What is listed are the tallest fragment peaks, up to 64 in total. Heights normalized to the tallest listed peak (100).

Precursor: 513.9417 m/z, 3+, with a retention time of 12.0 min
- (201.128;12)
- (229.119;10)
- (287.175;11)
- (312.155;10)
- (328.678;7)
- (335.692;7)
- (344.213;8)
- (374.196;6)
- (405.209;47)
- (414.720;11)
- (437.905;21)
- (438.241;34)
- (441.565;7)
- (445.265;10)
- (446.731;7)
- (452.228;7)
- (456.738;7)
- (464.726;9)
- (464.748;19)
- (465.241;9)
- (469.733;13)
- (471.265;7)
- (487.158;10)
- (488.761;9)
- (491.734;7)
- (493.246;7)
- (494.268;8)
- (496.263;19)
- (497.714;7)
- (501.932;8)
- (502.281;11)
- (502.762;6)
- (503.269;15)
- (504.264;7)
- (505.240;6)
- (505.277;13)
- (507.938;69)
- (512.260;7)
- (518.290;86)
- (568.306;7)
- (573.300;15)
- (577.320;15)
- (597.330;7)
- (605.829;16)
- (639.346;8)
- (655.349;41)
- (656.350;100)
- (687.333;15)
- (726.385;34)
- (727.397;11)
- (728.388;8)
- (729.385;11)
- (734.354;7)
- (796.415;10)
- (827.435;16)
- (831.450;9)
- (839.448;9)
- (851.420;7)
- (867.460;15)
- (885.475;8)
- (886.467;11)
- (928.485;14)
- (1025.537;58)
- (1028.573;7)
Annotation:
  405.209 y3
  518.290 y4
  655.349 y5
  726.385 y6
  827.435 y7
  928.485 y8
  464.748 y8^2
  1025.537 y9
  577.320 y10^2
  605.829 y11^2
  656.350 y12^2
  437.905 y12^3
  229.119 b2
  885.475 b9
  568.306 b11^2
  504.264 y9-18^2
  312.155 b3-18
  796.415 b8-18
  867.460 b9-18
  502.762 b10-18^2
  507.938 parent-18^3
Best candidate: EVTGKPTTAHITER
Reliability: 0.99
Formula: C65H110N20O23
Calculated monoisotopic mass: 1538.8053 Da
Precursor error: -1.3 ppm
Matched intensity: 59%
Bonds covered: 10 of 13
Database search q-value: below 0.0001
Observed mass: 1538.803 Da
Order not fixed by the main ion series: E1-V2, T12-R14

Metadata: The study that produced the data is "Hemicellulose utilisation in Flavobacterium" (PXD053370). Derived from Flavobacterium sp. F52. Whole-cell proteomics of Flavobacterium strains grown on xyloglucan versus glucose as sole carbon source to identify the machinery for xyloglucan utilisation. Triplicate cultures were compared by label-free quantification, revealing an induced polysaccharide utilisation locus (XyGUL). Sample conditions: strain: DSM2064 (UW101); material: whole cells; medium: minimal A medium with xyloglucan. The peptides come from proteins digested with trypsin. Acquisition instrument: Orbitrap Fusion.